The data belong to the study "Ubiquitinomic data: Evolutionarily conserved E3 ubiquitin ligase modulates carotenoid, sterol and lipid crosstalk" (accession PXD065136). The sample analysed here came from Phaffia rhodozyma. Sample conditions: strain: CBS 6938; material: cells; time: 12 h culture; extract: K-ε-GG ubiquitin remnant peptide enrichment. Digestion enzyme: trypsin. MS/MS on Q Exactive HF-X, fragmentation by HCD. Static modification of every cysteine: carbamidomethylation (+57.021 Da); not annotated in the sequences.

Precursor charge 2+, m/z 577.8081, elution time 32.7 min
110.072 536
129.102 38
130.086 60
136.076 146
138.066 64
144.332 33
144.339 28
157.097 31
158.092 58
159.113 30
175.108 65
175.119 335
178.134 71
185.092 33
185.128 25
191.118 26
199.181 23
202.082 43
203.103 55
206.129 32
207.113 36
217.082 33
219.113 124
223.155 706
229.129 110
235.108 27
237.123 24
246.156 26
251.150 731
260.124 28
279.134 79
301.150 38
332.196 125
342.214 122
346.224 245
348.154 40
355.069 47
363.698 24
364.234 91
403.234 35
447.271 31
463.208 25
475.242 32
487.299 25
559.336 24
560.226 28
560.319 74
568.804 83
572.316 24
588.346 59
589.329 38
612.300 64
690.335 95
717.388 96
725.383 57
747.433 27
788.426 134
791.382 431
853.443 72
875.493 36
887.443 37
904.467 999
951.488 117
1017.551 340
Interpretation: HLITLNQCR (confident, 99%)
Modifications: only the fixed ones | Bonds covered: 6 of 8 | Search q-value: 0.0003 | From protein: RmlC-like jelly roll fold (A0A0F7SMV2) | Position in protein: 348-356
Marked peaks:
- 110.072: Imm-H
- 158.092: y1-NH3
- 175.119: y1
- 223.155: a2
- 251.150: b2
- 346.224: b3-H2O
- 364.234: b3
- 447.271: b4-H2O
- 463.208: y3
- 560.226: y4-NH3
- 568.804: precursor-H2O^2+
- 690.335: y5
- 791.382: y6
- 887.443: y7-NH3
- 904.467: y7
- 1017.551: y8